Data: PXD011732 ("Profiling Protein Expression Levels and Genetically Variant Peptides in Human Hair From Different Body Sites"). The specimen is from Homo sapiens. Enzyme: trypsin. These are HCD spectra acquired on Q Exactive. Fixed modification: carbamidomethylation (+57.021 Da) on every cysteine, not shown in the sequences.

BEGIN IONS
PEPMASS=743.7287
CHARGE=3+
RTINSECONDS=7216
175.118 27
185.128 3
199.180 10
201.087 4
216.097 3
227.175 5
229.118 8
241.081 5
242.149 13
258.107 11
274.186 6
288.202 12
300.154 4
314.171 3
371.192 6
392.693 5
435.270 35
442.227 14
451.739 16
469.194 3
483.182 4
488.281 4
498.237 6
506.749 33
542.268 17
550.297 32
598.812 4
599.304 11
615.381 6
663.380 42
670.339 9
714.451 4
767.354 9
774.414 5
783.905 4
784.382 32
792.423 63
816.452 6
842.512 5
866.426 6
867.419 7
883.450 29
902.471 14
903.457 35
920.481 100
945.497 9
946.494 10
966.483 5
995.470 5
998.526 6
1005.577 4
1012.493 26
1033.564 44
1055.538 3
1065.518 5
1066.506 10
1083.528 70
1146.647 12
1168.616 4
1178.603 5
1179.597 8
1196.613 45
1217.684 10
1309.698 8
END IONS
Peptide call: (+26.02)-KSDLEANVEALIQEIDFLR, leaning, 70%
Neutral mass: 2228.164 Da
Matched peaks: 175.12 (y1) | 185.13 (int(AL)) | 199.18 (int(LI-CO)) | 201.09 (int(EA)) | 227.18 (int(LI)) | 229.12 (int(DL)) | 242.15 (b2) | 258.11 (int(QE)) | 288.20 (y2) | 300.15 (b5²⁺) | 314.17 (int(LEA)) | 371.19 (int(IQE)) | 392.69 (b7²⁺) | 435.27 (y3) | 442.23 (b8²⁺) | 451.74 (y7-H2O²⁺) | 498.24 (b9-NH3²⁺) | 506.75 (b9²⁺) | 542.27 (b10²⁺) | 550.30 (y4) | 598.81 (b11²⁺) | 599.30 (b5) | 663.38 (y5) | 670.34 (b6) | 767.35 (b7-NH3) | 774.41 (y6-H2O) | 783.91 (b14²⁺) | 784.38 (b7) | 792.42 (y6) | 866.43 (b8-NH3) | 883.45 (b8) | 902.47 (y7-H2O) | 903.46 (y7-NH3) | 920.48 (y7) | 995.47 (b9-NH3) | 1012.49 (b9) | 1033.56 (y8) | 1055.54 (a10) | 1065.52 (b10-H2O) | 1066.51 (b10-NH3) | 1083.53 (b10) | 1146.65 (y9) | 1168.62 (a11) | 1178.60 (b11-H2O) | 1196.61 (b11) | 1217.68 (y10) | 1309.70 (b12)